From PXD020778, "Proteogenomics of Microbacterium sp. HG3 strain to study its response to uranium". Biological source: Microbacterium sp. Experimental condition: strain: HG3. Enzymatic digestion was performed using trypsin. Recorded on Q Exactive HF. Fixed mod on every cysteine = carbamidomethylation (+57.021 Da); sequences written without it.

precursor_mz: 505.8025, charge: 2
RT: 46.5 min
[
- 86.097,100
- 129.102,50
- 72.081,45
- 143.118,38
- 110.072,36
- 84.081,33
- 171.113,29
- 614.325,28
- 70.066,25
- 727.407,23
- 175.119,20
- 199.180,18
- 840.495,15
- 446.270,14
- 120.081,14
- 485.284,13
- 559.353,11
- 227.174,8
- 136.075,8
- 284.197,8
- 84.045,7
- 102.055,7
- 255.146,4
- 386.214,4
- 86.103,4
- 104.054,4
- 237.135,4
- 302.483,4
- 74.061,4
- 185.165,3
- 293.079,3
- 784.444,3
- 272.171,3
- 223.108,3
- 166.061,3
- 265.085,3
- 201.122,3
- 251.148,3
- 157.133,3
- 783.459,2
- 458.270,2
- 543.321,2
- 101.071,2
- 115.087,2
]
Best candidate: AVLLEVNPR, almost certain
PTMs: none
Calculated mass: 1009.5920 Da
Mass error: -1.6 ppm
Backbone bonds with an ion: 7 of 8
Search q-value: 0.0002
Measured neutral mass: 1009.590 Da
Order not shown by the fragments: A1-V2
Identified fragments:
[
- 86.097,100 imm(L/I)
- 129.102,50 unknown
- 72.081,45 imm(V)
- 143.118,38 a2
- 110.072,36 unknown
- 84.081,33 unknown
- 171.113,29 b2
- 614.325,28 y5
- 70.066,25 imm(P)
- 727.407,23 y6
- 175.119,20 y1
- 199.180,18 internal LL-28
- 840.495,15 y7
- 446.270,14 unknown
- 120.081,14 unknown
- 485.284,13 y4
- 559.353,11 unknown
- 227.174,8 internal LL
- 136.075,8 unknown
- 284.197,8 b3
- 84.045,7 imm(E-18)
- 102.055,7 imm(E)
- 255.146,4 y2-17
- 386.214,4 y3
- 86.103,4 unknown
- 104.054,4 unknown
- 237.135,4 unknown
- 302.483,4 unknown
- 74.061,4 unknown
- 185.165,3 unknown
- 293.079,3 unknown
- 784.444,3 unknown
- 272.171,3 y2
- 223.108,3 unknown
- 166.061,3 unknown
- 265.085,3 unknown
- 201.122,3 unknown
- 251.148,3 unknown
- 157.133,3 unknown
- 783.459,2 unknown
- 458.270,2 unknown
- 543.321,2 unknown
- 101.071,2 unknown
- 115.087,2 unknown
]